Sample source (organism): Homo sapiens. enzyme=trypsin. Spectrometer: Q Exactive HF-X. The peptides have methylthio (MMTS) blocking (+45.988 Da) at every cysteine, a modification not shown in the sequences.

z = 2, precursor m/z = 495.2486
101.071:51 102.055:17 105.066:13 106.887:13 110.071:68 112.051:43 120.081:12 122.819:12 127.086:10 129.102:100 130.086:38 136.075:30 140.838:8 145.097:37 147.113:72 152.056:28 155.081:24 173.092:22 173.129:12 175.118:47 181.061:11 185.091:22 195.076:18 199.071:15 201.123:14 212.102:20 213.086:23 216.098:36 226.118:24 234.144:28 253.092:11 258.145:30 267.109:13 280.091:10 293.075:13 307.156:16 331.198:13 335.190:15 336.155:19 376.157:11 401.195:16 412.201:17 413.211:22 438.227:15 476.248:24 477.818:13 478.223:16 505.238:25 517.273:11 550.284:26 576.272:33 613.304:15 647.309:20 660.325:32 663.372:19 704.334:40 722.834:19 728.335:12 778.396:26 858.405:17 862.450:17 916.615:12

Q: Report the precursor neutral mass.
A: The expression (m/z − 1.00728) × 2 evaluates to 988.483 Da.

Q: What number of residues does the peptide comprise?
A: It has 9 residues.

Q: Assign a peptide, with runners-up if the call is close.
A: NPDLSQTSK
P(correct): 0.99
Competing matches: none in contention

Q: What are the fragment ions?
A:
y1-H2O 129.102
y1 147.113
immonium Q 101.071
y1-NH3 130.086
y2 234.144
y5 550.284
y7 778.396
b2 212.102
y6 663.372
b2-NH3 195.076
y8-NH3 858.405
y8 2+ 438.227
y3 335.190

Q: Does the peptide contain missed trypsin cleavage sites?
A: Missed sites: 0.

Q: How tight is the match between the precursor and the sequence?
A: Expected m/z 495.2485; deviation +0.1 ppm.